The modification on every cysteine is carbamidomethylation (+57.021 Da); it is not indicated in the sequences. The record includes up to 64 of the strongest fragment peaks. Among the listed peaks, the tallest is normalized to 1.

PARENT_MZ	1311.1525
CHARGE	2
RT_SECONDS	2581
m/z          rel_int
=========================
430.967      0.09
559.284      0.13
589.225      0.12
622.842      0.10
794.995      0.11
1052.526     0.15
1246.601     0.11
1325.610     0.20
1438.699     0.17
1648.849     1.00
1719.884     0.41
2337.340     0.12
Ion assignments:
1052.526,y(9)
1325.610,y(12) +SAD
1438.699,y(13) +L
1648.849,y(15) +PI
1719.884,y(16) +A
Top candidate: LYFYDSIAPILSADSIDMNVAFR - uncertain

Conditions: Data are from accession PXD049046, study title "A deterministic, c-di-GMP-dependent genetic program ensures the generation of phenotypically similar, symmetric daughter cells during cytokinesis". The sample is from Myxococcus xanthus. The protease here was trypsin. Peptides were fragmented with HCD and the spectra were recorded on Orbitrap Exploris 480.